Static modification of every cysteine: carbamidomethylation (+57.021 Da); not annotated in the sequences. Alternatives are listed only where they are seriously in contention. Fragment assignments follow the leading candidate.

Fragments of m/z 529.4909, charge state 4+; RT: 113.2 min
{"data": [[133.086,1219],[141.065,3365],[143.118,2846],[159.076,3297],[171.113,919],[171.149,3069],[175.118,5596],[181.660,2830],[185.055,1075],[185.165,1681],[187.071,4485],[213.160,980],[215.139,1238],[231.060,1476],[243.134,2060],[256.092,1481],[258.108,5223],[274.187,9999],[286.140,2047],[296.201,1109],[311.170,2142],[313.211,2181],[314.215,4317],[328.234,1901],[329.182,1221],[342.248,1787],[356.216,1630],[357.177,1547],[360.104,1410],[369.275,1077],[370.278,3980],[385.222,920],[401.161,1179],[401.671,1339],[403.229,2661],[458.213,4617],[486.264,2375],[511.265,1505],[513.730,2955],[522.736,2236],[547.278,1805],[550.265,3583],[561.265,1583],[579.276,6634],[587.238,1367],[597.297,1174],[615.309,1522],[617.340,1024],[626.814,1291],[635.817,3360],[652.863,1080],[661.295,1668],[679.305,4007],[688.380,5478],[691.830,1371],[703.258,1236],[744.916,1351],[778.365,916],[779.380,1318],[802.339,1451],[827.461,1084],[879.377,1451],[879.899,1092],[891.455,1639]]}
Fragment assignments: y1 +R = 175.12, y2 +V = 274.19, y3 +E = 403.23, y4 +M[+15.9949] = 550.27, y5 +E[+23.9581] = 703.26, y6 +V = 802.34, y6++ = 401.67, y7++ +L = 458.21, y8++ +E = 522.74, y9++ +L = 579.28, y10++ +L = 635.82, b2 +AD = 187.07, b3 +A = 258.11, b4 +V = 357.18, b6 +DD = 587.24, y3-H2O = 385.22, y4-CH4SO = 486.26, y8-H2O++ = 513.73, y9-CH4SO++ = 547.28, y10-H2O++ = 626.81, y11-NH3++ = 691.83, a2 = 159.08, a4 = 329.18, internal AV-CO = 143.12, internal AV = 171.11, internal LV-CO = 185.17, internal LV = 213.16, internal EL-CO = 215.14, internal DD = 231.06, internal EL = 243.13, internal DAV = 286.14, internal ELL = 356.22, internal DDE = 360.10
Top hit: ADAVDDEELLELVEM[+15.9949]EVR with an aluminium ion in place of three protons (+23.958 Da); the site is not settled, probability 90%
Taxon: Mycobacterium tuberculosis; Observed mass: 2113.934 Da

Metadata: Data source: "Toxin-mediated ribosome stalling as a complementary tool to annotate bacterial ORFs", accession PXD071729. The sample was obtained from Mycobacterium tuberculosis H37Rv. Protease for the digest: trypsin. The instrument in this experiment was Orbitrap Eclipse.